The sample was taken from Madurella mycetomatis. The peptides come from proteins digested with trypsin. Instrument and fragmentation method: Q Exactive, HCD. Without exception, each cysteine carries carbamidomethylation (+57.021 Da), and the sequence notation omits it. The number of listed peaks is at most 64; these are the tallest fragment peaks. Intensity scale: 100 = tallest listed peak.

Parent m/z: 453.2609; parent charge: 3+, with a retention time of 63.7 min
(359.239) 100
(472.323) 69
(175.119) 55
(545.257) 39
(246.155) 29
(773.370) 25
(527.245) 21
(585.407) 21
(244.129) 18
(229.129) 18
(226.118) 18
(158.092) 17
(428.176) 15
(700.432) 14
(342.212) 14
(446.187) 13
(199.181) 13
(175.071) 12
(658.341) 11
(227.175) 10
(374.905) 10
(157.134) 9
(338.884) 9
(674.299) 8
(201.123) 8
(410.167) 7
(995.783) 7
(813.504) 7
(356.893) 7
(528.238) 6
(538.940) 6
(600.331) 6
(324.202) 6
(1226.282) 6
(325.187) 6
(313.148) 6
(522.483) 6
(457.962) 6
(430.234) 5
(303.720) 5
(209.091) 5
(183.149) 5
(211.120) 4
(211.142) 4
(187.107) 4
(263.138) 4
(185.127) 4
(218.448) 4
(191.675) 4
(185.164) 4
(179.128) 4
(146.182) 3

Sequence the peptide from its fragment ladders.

The precursor m/z of 453.2609 at charge 3+ translates to a neutral mass of 1356.761 Da.

We read the y series from the C-terminus, starting from water plus a proton (19.018):
y1 175.119: +156.101 = R
y2 246.155: +71.036 = A
y3 359.239: +113.084 = L/I
y4 472.323: +113.084 = L/I
y5 585.407: +113.084 = L/I
y6 700.432: +115.025 = D
Gap from the last y ion to MH+: 657.34 = an unresolved gap

b ladder, starting at 1.007 for a proton, read from the N-terminus:
b? 446.187: +445.180 = an unresolved gap
b? 545.257: +99.070 = V
b? 658.341: +113.084 = L/I
b? 773.370: +115.029 = D

Reading, N- to C-terminus: {445.180}VLDLLLAR (unresolved stretches are given as masses). L stands for leucine or isoleucine, which have the same mass.

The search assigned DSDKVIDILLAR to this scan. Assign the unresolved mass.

The gap of 445.180 is DSDK, calculated 445.181.
The whole peptide comes to 1356.761 Da, against 1356.761 measured.

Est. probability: 98%
Marked peaks:
  157.134 int LA-CO
  158.092 y1-NH3
  175.071 a2
  175.119 y1
  185.127 int LA
  199.181 int IL-CO
  227.175 int IL
  229.129 y2-NH3
  244.129 int DK
  246.155 y2
  342.212 y3-NH3
  359.239 y3
  428.176 b4-H2O
  446.187 b4
  472.323 y4
  527.245 b5-H2O
  545.257 b5
  585.407 y5
  658.341 b6
  700.432 y6
  773.370 b7